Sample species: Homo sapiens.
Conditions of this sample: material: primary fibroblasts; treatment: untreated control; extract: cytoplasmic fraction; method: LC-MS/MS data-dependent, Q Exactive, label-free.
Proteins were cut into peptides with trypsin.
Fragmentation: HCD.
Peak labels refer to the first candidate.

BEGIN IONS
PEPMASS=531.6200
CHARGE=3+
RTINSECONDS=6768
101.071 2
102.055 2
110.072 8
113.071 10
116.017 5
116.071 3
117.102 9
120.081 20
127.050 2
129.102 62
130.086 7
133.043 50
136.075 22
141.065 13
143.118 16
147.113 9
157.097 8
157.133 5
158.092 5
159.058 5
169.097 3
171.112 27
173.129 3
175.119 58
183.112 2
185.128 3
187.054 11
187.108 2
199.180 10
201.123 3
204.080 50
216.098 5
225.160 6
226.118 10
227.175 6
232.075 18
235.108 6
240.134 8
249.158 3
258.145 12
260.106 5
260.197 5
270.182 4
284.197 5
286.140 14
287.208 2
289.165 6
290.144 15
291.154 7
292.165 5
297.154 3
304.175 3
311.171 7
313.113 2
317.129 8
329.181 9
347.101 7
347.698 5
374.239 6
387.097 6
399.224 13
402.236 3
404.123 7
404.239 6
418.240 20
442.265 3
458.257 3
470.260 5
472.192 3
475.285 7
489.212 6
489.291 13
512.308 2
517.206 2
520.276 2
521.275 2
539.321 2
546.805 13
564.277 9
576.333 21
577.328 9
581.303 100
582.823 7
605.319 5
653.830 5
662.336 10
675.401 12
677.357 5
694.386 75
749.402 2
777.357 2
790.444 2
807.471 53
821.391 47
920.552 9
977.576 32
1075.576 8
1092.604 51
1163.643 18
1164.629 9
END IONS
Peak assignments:
ion	m/z
y4	581.30
y5	694.39
internal-GV-CO	129.10
y1	175.12
y6	807.47
y9	1092.60
internal-C(+57.02)A-CO	204.08
imm C(cam)	133.04
y8	977.58
b2	171.11
imm Y	136.08
y3	418.24
internal-C(+57.02)A	232.08
y10	1163.64
a2	143.12
y2	290.14
internal-N(+0.98)GL	286.14
y8(2+)	489.29
y9(2+)	546.81
internal-N(+0.98)GLL	399.22
y11(2+)	662.34
internal-LL-CO	199.18
y7	920.55
y4-NH3	564.28
internal-GVC(+57.02)	317.13
y9-NH3	1075.58
internal-GV	157.10
internal-C(+57.02)AN(+0.98)	347.10
internal-C(+57.02)AN(+0.98)G	404.12
y4(2+)	291.15
internal-LL	227.18
y6(2+)	404.24
internal-YK	292.17
y5-NH3	677.36
y1-NH3	158.09
internal-VC(+57.02)	260.11
internal-GLL	284.20
y5(2+)	347.70
y11-NH3(2+)	653.83
b3	270.18
y6-NH3	790.44
internal-IYKD	520.28
Possible identities: {"LGVC(+57.02)AN(+0.98)GLLIYKDR": 0.99}
Modified residues: carbamidomethylation on C4 and deamidation on N6
Chemical formula: C70H117N19O21S
Calculated mass: 1591.8392 Da
Precursor error: -0.7 ppm
Explained intensity: 69%
Backbone bonds with an ion: 12 of 13
Source protein: Band 4.1-like protein 2 (EPB41L2, O43491)
Taxon: Homo sapiens
Observed mass: 1591.838 Da